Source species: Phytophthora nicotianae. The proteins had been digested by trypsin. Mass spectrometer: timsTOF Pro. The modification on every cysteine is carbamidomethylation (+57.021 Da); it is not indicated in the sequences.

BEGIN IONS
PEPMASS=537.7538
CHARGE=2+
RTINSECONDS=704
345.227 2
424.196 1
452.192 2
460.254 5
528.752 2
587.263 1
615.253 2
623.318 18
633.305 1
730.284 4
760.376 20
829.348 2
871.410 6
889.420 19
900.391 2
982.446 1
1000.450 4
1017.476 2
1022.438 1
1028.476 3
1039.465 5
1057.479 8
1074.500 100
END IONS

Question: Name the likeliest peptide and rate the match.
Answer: {"GQEHYDVAR": "secure, 99%"}

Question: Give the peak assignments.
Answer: y3 345.227, y4 460.254, y5 623.318, y6 760.376, y7 889.420, y8 1017.476, b4 452.192, b5 615.253, b6 730.284, b7 829.348, b8 900.391, y7-H2O 871.410, y8-NH3 1000.450, a4 424.196, a5 587.263, precursor-H2O++ 528.752, precursor 1074.500

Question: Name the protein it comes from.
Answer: ATP synthase subunit beta (AM587_10013144, W2GK80), residues 386 to 394 (shared; other genes: 1).

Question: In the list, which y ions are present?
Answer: y3, y4, y5, y6, y7 and y8.

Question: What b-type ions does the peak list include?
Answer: b4, b5, b6, b7 and b8.